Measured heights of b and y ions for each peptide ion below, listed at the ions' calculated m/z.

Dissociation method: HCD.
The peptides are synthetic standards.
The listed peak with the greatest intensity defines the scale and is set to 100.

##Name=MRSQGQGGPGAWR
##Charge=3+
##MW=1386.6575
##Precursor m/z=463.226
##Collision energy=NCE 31
"Peak m/z","Intensity %","Ion"
"175.1190","21","y1"
"280.6341","15","b5^2"
"288.1489","6","b2"
"293.6584","93","y5^2"
"322.1692","7","y6^2"
"344.6634","3","b6^2"
"361.1983","15","y2"
"373.1741","6","b7^2"
"375.1809","3","b3"
"432.2354","13","y3"
"450.2112","9","b9^2"
"489.2568","73","y4"
"503.2395","16","b4"
"560.2609","27","b5"
"586.3096","100","y5"
"628.8158","4","y12^2"
"643.3311","24","y6"
"688.3195","16","b6"
"700.3525","72","y7"
"745.3410","11","b7"
"802.3624","25","b8"
"828.4111","2","y8"
"885.4326","2","y9"
$$$$

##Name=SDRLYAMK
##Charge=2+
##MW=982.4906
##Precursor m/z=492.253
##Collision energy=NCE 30
"Peak m/z","Intensity %","Ion"
"147.1128","57","y1"
"203.0663","1","b2"
"278.1533","24","y2"
"318.1610","1","b5^2"
"349.1904","9","y3"
"353.6796","4","b6^2"
"359.1674","8","b3"
"391.2231","21","y6^2"
"472.2514","7","b4"
"512.2537","4","y4"
"625.3378","3","y5"
"635.3148","27","b5"
"706.3519","100","b6"
"837.3923","68","b7"
$$$$

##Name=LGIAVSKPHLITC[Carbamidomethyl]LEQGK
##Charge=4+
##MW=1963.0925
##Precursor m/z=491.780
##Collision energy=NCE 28
"Peak m/z","Intensity %","Ion"
"147.1128","65","y1"
"171.1128","73","b2"
"204.1343","28","y2"
"284.1969","36","b3"
"332.1928","40","y3"
"339.5466","23","b10^3"
"452.2742","39","b9^2"
"461.2354","100","y4"
"508.8162","54","b10^2"
"560.9749","49","y15^3"
"574.3195","88","y5"
"598.6696","32","y16^3"
"617.6768","97","y17^3"
"695.8974","49","b13^2"
"734.3502","32","y6"
"755.9059","59","y13^2"
"805.4402","26","y14^2"
"835.3978","30","y7"
"840.9587","42","y15^2"
$$$$

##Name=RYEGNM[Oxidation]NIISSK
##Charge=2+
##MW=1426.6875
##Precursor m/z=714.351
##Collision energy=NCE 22
"Peak m/z","Intensity %","Ion"
"147.1128","21","y1"
"234.1448","42","y2"
"321.1768","100","y3"
"434.2609","48","y4"
"441.1822","9","b7^2"
"449.2143","27","b3"
"497.7242","33","b8^2"
"554.2662","18","b9^2"
"554.7688","11","y10^2"
"597.7822","14","b10^2"
"767.3141","7","b6"
"881.3571","13","b7"
"979.4877","13","y9"
"994.4411","39","b8"
"1107.5251","63","b9"
"1108.5303","31","y10"
"1281.5892","18","b11"
$$$$

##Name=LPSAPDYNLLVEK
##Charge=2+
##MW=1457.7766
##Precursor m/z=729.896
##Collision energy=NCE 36
"Peak m/z","Intensity %","Ion"
"147.1128","29","y1"
"211.1441","45","b2"
"276.1554","36","y2"
"298.1761","42","b3"
"369.2133","22","b4"
"375.2238","33","y3"
"488.3079","36","y4"
"545.7926","44","y9^2"
"581.3112","9","y10^2"
"601.3920","19","y5"
"673.3535","12","y12^2"
"715.4349","17","y6"
"858.3992","26","b8"
"878.4982","30","y7"
"971.4833","15","b9"
"993.5251","22","y8"
"1084.5674","3","b10"
"1090.5779","100","y9"
"1161.6150","17","y10"
"1248.6471","36","y11"
"1345.6998","5","y12"
$$$$

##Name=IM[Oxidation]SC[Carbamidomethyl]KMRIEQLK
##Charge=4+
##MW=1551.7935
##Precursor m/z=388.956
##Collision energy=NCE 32
"Peak m/z","Intensity %","Ion"
"147.1128","83","y1"
"260.1969","23","y2"
"261.1267","10","b2"
"348.1588","4","b3"
"388.2554","7","y3"
"393.7452","13","y6^2"
"402.5546","16","y9^3"
"431.5653","33","y10^3"
"459.2655","100","y7^2"
"480.5771","31","y11^3"
"523.3130","48","y8^2"
"583.2800","6","b9^2"
"603.3283","40","y9^2"
"646.8443","44","y10^2"
"917.5237","10","y7"
$$$$

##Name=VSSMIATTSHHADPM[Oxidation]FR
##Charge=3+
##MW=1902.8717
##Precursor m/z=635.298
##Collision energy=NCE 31
"Peak m/z","Intensity %","Ion"
"175.1190","8","y1"
"187.1077","25","b2"
"274.1397","13","b3"
"405.1802","6","b4"
"445.2029","7","y7^2"
"513.7324","9","y8^2"
"518.2643","5","b5"
"557.2484","6","y9^2"
"566.2755","100","y4"
"576.7770","2","b11^2"
"607.7722","10","y10^2"
"658.2960","38","y11^2"
"681.3025","7","y5"
"693.8146","98","y12^2"
"750.3566","67","y13^2"
"752.3396","16","y6"
"815.8769","19","y14^2"
"859.3929","43","y15^2"
"889.3985","20","y7"
"902.9089","41","y16^2"
"1026.4574","5","y8"
"1113.4894","6","y9"
$$$$

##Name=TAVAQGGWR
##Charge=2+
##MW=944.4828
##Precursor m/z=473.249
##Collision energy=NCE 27
"Peak m/z","Intensity %","Ion"
"173.0921","61","b2"
"175.1190","2","y1"
"272.1605","26","b3"
"302.1535","8","y5^2"
"337.6721","3","y6^2"
"343.1976","7","b4"
"361.1983","1","y2"
"387.2063","13","y7^2"
"418.2197","4","y3"
"422.7249","2","y8^2"
"471.2562","2","b5"
"475.2412","36","y4"
"585.2991","1","b7"
"603.2997","43","y5"
"674.3369","100","y6"
"773.4053","64","y7"
"844.4424","4","y8"
$$$$

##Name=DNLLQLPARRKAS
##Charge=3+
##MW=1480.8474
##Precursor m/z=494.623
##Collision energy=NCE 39
"Peak m/z","Intensity %","Ion"
"106.0499","5","y1"
"177.0870","1","y2"
"230.0771","62","b2"
"305.1819","2","y3"
"309.1957","1","y5^2"
"343.1612","8","b3"
"393.2407","17","y7^2"
"449.7827","24","y8^2"
"461.2831","6","y4"
"513.8120","100","y9^2"
"570.3540","99","y10^2"
"617.3842","1","y5"
"626.8961","51","y11^2"
"683.9175","2","y12^2"
"688.9097","1","b12^2"
"785.4741","5","y7"
"898.5581","1","y8"
$$$$

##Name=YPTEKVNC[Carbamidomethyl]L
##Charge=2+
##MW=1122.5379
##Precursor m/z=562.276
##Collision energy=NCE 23
"Peak m/z","Intensity %","Ion"
"261.1234","23","b2"
"292.1326","8","y2"
"362.1711","6","b3"
"406.1755","5","y3"
"432.2182","8","y7^2"
"480.7446","100","y8^2"
"496.7289","12","b8^2"
"633.3389","7","y5"
"762.3815","8","y6"
"832.4199","9","b7"
"863.4291","42","y7"
"960.4819","14","y8"
$$$$

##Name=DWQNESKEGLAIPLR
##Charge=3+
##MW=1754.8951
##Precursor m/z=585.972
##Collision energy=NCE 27
"Peak m/z","Intensity %","Ion"
"175.1190","8","y1"
"193.1315","9","y3^2"
"249.6736","3","y4^2"
"285.1921","1","y5^2"
"288.2030","1","y2"
"302.1135","35","b2"
"341.7342","3","y6^2"
"385.2558","100","y3"
"430.1721","10","b3"
"444.6960","1","b7^2"
"498.3398","41","y4"
"498.8137","6","y9^2"
"509.2173","3","b8^2"
"537.7280","9","b9^2"
"542.3297","20","y10^2"
"544.2150","3","b4"
"569.3770","75","y5"
"594.2700","7","b10^2"
"606.8510","12","y11^2"
"629.7886","7","b11^2"
"663.8724","72","y12^2"
"673.2576","9","b5"
"682.4610","9","y6"
"727.9017","72","y13^2"
"739.4825","19","y7"
"760.2897","4","b6"
"868.5251","12","y8"
"888.3846","1","b7"
"996.6201","2","y9"
"1017.4272","2","b8"
"1074.4487","20","b9"
"1083.6521","3","y10"
"1187.5327","4","b10"
"1258.5698","7","b11"
$$$$